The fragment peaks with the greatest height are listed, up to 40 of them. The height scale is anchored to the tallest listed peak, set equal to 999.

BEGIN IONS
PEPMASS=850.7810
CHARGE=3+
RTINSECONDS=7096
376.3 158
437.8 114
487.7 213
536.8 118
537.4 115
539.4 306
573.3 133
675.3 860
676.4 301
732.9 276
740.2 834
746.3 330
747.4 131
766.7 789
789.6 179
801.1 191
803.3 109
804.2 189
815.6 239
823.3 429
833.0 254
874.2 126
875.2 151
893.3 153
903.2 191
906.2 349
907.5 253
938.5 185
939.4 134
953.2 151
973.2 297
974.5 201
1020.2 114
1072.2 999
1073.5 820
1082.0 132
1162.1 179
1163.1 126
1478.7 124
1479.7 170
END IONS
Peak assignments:
y1 +K(+229.16)	376.3
y4 +PDS	675.3
y5 +A	746.3
y6 +C(+57.02)	906.2
y11	1478.7
y11++	740.2
y12++ +V	789.6
b6	803.3
b7++ +A	437.8
b8 +V	973.2
b9 +V	1072.2
b9++	536.8
b13++	766.7
b14++ +I	823.3
b15++ +C(+57.02)	903.2
b16++ +A	938.5
b7 or y14++	874.2
y4 13C	676.4
y5 13C	747.4
Proposed peptides:
* (+229.16)-VSDNSAAVVPAQYIC(+57.02)APDSK(+229.16), 0.99
Modifications: a TMT 6/10/11-plex tag on the N-terminus, carbamidomethylation on C15 and a TMT 6/10/11-plex tag on K20 | Elemental formula: C105[13C]8H182N26[15N]2O36S | Share of listed intensity explained: 60% | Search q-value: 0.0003 | From protein: Protein GREB1 (GREB1, Q4ZG55) | Position in protein: 1783-1802 | Observed mass: 2549.321 Da | Order taken from the database: V1-A6, P10-Y13, P17-S19

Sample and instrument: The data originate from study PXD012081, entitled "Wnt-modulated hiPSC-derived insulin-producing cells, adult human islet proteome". Taxon: Homo sapiens. Sample details: run type: fraction series; material: hiPSC-derived pancreatic endocrine cells and adult pancreatic islets (mixed in TMT pool); extract: basic pH reversed-phase peptide fraction. enzyme=trypsin. Acquisition: CID on Orbitrap Fusion. Fragments were measured at unit resolution, so match them within 0.5 m/z.